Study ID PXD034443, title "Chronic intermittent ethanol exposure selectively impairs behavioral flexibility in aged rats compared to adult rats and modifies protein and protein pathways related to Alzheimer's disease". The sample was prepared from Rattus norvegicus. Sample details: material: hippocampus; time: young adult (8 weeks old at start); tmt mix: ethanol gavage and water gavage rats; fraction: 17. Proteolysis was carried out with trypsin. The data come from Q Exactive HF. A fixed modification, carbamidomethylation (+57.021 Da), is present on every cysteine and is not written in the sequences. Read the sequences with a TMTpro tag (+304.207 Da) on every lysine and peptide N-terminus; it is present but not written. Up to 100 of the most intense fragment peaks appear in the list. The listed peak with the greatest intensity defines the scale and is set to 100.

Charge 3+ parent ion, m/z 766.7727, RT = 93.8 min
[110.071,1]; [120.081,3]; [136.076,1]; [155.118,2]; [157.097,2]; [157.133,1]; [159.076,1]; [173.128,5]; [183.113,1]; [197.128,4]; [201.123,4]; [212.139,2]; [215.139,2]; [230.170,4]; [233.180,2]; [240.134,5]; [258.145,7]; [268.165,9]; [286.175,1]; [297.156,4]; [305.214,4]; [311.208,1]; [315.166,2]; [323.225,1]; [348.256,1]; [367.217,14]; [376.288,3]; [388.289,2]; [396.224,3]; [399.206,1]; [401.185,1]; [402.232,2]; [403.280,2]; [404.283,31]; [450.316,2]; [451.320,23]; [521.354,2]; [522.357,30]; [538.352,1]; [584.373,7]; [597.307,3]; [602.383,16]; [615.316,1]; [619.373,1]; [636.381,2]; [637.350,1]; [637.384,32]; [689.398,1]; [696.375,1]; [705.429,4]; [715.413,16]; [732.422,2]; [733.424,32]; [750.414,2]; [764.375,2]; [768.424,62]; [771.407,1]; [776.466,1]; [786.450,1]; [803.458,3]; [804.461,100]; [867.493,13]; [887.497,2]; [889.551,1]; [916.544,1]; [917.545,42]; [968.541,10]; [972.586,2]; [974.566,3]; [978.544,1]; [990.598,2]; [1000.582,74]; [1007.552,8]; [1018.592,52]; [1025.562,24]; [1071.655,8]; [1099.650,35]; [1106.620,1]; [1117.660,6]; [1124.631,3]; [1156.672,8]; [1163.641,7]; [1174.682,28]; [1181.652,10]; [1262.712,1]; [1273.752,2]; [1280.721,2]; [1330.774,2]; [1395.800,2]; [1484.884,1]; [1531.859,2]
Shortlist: {"VPTMALTVGVGTVMDAK": 0.99}
Modified residues: only the fixed ones
Formula: C89[13C]14H178N20[15N]4O29S2
Bond coverage: 15 of 16
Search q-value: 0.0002
Precursor neutral mass: 2297.296 Da
Stretches of unproven order: P2-T3
Matched peaks: 157.097 internal VG, 159.076 internal GT, 173.128 internal TV-CO, 183.113 internal TV-H2O, 197.128 internal LT-H2O, 201.123 internal TV, 215.139 internal LT, 240.134 internal TVG-H2O, 258.145 internal TVG, 268.165 internal ALT-H2O, 286.175 internal ALT, 305.214 tag ion, 315.166 internal GVGT, 376.288 a1, 401.185 internal PTMA, 404.283 b1, 451.320 y1, 522.357 y2, 584.373 b3-H2O, 602.383 b3, 615.316 internal PTMALT, 619.373 y3-H2O, 637.384 y3, 705.429 a4, 715.413 b4-H2O, 733.424 b4, 750.414 y4-H2O, 768.424 y4, 776.466 a5, 786.450 b5-H2O, 804.461 b5, 867.493 y5, 889.551 a6, 917.545 b6, 968.541 y6, 990.598 a7, 1000.582 b7-H2O, 1007.552 y7-H2O, 1018.592 b7, 1025.562 y7, 1099.650 b8-H2O, 1106.620 y8-H2O, 1117.660 b8, 1124.631 y8, 1156.672 b9-H2O, 1163.641 y9-H2O, 1174.682 b9, 1181.652 y9, 1262.712 y10-H2O, 1273.752 b10, 1280.721 y10, 1330.774 b11